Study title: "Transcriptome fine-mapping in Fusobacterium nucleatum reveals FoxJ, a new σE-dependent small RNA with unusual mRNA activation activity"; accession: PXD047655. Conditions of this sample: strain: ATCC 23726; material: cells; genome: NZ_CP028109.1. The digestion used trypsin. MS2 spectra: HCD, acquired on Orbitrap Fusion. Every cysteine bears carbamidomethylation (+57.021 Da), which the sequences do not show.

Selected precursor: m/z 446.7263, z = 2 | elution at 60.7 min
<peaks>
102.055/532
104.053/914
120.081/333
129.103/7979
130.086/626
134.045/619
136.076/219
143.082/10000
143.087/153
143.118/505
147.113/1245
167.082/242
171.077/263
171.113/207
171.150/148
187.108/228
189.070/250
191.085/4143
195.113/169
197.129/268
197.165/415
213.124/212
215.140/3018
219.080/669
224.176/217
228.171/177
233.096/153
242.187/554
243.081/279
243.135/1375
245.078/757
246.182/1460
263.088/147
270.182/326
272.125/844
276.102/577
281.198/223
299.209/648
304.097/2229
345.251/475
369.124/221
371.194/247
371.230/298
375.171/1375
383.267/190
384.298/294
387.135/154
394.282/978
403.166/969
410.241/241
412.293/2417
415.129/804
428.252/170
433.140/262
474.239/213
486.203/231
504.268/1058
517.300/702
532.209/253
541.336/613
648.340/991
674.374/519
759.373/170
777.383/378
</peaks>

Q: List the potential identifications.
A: SMGIKIED
Estimated confidence: almost certain, 99%

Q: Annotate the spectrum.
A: imm E = 102.055 | imm M = 104.053 | y1 = 134.045 | a2 = 191.085 | b2 = 219.080 | y2-18 = 245.078 | y2 = 263.088 | b3 = 276.102 | y4 = 504.268 | y6 = 674.374
Another precursor seems to contribute: LEMGDVVK [z=2] - y1 = 147.113 | b2 = 243.135 | y2 = 246.182 | y3 = 345.251 | y5 = 517.300 | y6 = 648.340 | y7 = 777.383